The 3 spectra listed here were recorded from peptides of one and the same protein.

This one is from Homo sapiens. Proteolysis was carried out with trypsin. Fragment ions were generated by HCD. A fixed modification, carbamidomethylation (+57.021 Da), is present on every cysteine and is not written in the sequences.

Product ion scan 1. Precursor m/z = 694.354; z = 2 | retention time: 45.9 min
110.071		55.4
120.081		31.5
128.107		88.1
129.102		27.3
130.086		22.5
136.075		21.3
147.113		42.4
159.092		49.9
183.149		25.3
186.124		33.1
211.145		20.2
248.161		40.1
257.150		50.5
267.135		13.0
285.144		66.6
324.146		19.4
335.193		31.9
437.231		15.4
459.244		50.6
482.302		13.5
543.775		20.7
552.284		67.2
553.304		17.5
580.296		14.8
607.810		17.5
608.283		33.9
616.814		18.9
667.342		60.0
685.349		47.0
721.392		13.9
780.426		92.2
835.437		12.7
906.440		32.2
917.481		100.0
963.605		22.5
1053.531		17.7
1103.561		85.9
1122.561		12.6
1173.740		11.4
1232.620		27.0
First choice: (ac)-IEWHLNAFSTK [secure, 99%]
Peaks accounted for:
917.481: y8
780.426: y7
128.107: a1
1103.561: y9
552.284: y9++
285.144: b2
667.342: y6
110.071: immonium H
459.244: y8++
257.150: a2
159.092: immonium W
685.349: parent-H2O++
147.113: y1
248.161: y2
608.283: b4
906.440: b7
335.193: y3
120.081: immonium F
129.102: y1-H2O
1232.620: y10
130.086: y1-NH3
543.775: y9-NH3++
324.146: internal-WH
616.814: y10++
1053.531: b8
553.304: y5
607.810: y10-H2O++
437.231: internal-WHL
267.135: b2-H2O

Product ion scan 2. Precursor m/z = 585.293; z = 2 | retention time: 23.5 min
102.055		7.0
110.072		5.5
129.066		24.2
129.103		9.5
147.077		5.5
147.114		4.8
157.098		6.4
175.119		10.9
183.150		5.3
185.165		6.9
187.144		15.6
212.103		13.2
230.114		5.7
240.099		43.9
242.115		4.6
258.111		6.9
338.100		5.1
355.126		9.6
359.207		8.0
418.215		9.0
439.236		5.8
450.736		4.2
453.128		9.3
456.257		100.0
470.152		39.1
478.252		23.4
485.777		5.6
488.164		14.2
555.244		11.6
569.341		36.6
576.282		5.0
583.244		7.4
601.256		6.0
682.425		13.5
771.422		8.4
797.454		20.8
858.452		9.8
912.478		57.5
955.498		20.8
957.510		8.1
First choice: (ac)-SQDDIIPPSR [secure, 99%]
Peaks accounted for:
456.257: y4
912.478: y8
240.099: b2-H2O
470.152: b4-H2O
569.341: y5
797.454: y7
488.164: b4
682.425: y6
175.119: y1
355.126: b3-H2O
359.207: y3
583.244: b5-H2O
102.055: a1
258.111: b2
601.256: b5
439.236: y4-NH3
230.114: a2
576.282: parent-H2O++

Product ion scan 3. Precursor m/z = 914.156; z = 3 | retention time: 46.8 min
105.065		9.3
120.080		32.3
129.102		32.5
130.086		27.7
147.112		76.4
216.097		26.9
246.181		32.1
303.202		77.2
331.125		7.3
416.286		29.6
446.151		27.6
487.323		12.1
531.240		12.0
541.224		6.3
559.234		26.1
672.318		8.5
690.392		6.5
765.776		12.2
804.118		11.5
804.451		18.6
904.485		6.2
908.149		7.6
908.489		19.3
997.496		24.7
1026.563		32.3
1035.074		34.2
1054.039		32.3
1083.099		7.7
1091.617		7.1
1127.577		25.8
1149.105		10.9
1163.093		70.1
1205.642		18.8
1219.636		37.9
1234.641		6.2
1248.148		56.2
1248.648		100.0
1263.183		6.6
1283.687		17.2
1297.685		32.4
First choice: SQDDIIPPSRNLRESGVELFAIGVK [secure, 99%]
Peaks accounted for:
1248.648: b23++ 13C
303.202: y3
147.112: y1
1163.093: b21++
1248.148: b23++
1219.636: b22++
1035.074: y19++
129.102: y1-H2O
1297.685: b24++
1054.039: b19++
120.080: immonium F
1026.563: y19-NH3++
246.181: y2
416.286: y4
130.086: y1-NH3
446.151: b4
216.097: b2
559.234: b5
1127.577: b20++
997.496: b18++
908.489: parent-NH3+++
804.451: y22+++ 13C
487.323: y5
531.240: a5
804.118: y22+++
672.318: b6
1083.099: y20-NH3++
908.149: parent-H2O+++
331.125: b3
1091.617: y20++
1263.183: y23++
541.224: b5-H2O

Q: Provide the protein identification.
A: Collagen alpha-1(XIV) chain (COL14A1, Q05707).